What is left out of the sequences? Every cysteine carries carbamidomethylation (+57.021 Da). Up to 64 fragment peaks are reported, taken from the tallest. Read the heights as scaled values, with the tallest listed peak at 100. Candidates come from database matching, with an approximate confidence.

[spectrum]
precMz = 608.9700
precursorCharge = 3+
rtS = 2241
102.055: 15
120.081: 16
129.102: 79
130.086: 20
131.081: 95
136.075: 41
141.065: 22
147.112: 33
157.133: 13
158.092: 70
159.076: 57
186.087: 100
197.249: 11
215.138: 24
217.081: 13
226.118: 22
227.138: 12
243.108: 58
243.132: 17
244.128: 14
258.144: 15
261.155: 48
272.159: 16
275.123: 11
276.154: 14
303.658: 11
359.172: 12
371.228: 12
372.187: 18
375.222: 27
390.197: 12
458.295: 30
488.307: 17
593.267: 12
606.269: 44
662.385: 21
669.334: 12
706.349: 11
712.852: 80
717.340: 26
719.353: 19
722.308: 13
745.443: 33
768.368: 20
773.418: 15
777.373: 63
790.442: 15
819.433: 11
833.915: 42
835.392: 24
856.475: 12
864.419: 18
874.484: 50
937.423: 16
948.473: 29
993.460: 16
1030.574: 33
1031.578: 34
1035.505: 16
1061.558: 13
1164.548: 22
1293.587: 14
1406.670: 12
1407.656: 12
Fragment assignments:
102.055 → E immonium
129.102 → y1-H2O
130.086 → y1-NH3
131.081 → y2^2
136.075 → Y immonium
141.065 → b2-H2O
147.112 → y1
159.076 → b2
215.138 → int(LE-CO)
217.081 → int(ES)
243.132 → int(LE)
244.128 → y2-NH3
261.155 → y2
272.159 → b3
372.187 → y3-H2O
390.197 → y3
606.269 → y5
669.334 → y11^2
712.852 → y12^2
719.353 → y6
768.368 → y13-H2O^2
777.373 → y13^2
833.915 → y14^2
864.419 → b8
993.460 → b9
Shortlist:
- SALESGRYELLSEENK | 99%
Modifications: none
Monoisotopic mass: 1823.8901 Da
Mass error: -1.1 ppm
Share of listed intensity explained: 49%
Bond coverage: 11 of 15
Precursor neutral mass: 1823.888 Da

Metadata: The sample analysed here came from Homo sapiens. The sample: strain: HEK293; material: cells; extract: total proteome; method: SILAC labelling; fraction: 11. The digestion used trypsin. Fragmented using HCD.